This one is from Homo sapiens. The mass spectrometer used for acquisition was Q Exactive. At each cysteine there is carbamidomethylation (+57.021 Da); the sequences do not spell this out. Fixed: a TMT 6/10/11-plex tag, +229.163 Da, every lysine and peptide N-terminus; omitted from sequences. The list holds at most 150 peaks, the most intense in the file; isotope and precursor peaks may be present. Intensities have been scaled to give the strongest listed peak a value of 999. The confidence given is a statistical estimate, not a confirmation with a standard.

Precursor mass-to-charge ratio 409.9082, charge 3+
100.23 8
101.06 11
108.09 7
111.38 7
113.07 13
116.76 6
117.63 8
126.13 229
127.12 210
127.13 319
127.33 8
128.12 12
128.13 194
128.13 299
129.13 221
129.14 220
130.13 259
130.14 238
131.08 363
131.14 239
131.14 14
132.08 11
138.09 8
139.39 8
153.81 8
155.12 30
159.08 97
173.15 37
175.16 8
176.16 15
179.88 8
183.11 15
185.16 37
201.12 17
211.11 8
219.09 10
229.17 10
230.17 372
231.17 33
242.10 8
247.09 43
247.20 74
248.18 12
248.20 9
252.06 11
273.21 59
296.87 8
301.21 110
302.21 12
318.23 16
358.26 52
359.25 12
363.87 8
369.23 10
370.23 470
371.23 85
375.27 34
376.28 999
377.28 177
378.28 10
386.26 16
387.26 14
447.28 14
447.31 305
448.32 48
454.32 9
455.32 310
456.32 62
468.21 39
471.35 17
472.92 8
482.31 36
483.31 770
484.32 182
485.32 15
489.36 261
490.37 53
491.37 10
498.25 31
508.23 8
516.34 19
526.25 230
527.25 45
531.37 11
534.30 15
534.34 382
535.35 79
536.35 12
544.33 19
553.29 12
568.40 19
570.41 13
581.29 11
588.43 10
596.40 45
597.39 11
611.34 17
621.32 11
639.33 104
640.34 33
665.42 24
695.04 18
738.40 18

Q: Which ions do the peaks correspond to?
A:
- 376.28: y1 +K
- 447.31: y2 +A
- 534.34: y3 +S
- 301.21: b1 +A
- 468.21: b2 +S[Phospho]
- 581.29: b3 +L
- 358.26: y1-H2O
- 359.25: y1-NH3
- 516.34: y3-H2O
- 370.23: b2-H3PO4
- 483.31: b3-H3PO4
- 596.40: b4-H3PO4
- 273.21: a1
- 553.29: a3
- 131.08: internal SA-CO
- 159.08: internal SA
- 183.11: internal LS-H2O
- 201.12: internal LS
- 230.17: cleaved tag
- 126.13: reporter
- 127.12: reporter
- 127.13: reporter
- 128.12: reporter
- 128.13: reporter
- 128.13: reporter
- 129.13: reporter
- 129.14: reporter
- 130.13: reporter
- 130.14: reporter
- 131.14: reporter
- 131.14: reporter
- 132.08: internal SA-CO M+1
- 231.17: cleaved tag M+1
- 302.21: b1 M+1
- 371.23: b2-H3PO4 M+1
- 377.28: y1 M+1
- 378.28: y1 M+2
- 448.32: y2 M+1
- 484.32: b3-H3PO4 M+1
- 485.32: b3-H3PO4 M+2
- 535.35: y3 M+1
- 536.35: y3 M+2
- 597.39: b4-H3PO4 M+1

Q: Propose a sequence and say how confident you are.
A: AS[Phospho]LLSAK
Reliability: 99%
Close rivals: none

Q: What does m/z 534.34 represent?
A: Ion: y3. m/z: 534.34. Corresponds to the last 3 residues (SAK), charge 1+.